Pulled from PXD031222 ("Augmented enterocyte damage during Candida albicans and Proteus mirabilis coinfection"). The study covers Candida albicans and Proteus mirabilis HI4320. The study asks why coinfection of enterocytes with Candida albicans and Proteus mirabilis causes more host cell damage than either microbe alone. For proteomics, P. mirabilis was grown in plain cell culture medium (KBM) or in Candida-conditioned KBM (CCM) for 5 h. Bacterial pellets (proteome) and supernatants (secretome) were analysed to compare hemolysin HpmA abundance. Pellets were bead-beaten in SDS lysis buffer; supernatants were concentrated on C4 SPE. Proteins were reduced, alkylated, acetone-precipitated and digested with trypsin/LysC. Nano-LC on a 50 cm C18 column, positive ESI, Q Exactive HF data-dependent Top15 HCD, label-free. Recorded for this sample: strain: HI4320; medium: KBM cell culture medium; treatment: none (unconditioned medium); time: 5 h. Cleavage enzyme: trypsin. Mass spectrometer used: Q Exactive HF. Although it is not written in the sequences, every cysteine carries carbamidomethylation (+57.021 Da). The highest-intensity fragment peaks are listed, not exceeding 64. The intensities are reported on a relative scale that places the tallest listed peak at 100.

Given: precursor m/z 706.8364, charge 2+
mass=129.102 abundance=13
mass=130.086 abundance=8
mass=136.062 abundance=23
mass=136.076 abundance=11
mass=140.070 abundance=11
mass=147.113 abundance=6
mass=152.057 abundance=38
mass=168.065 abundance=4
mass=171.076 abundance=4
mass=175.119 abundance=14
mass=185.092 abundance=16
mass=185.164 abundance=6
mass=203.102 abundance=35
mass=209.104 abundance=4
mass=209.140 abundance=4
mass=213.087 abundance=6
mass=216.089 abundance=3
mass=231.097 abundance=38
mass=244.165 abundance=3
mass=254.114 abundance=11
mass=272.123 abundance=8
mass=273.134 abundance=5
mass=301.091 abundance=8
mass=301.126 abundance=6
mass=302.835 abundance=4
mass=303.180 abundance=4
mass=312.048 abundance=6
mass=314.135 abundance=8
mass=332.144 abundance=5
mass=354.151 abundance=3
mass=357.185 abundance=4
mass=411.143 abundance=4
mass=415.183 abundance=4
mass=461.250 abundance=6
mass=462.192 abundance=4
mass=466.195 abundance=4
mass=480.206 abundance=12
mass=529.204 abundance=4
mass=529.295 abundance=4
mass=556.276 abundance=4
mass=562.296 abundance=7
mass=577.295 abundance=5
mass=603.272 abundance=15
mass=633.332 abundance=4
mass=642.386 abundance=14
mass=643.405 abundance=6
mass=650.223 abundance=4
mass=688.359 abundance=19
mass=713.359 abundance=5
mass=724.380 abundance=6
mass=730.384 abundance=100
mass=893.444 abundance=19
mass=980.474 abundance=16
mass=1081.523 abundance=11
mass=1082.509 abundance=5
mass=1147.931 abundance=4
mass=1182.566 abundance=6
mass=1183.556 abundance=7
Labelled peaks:
ion	m/z
y1 +R	175.119
y3 +GA	303.180
y5 +SA	461.250
y6 +T	562.296
y7 +A	633.332
y8 +P	730.384
y9 +Y	893.444
y10 +S	980.474
y11 +T	1081.523
y12 +T	1182.566
b2 +TE	231.097
b3 +T	332.144
y4-NH3	357.185
y8-NH3	713.359
b2-H2O	213.087
b3-H2O	314.135
b4-H2O	415.183
a2	203.102
Imm-Y	136.076
Assignment: TETTSYPATSAGAR
Assignment confidence: confident
Mods: none
Calculated mass: 1411.6579 Da
Share of listed intensity explained: 49%
Species: Proteus mirabilis
Order not fixed by the main ion series: T1-E2, S10-A11, G12-A13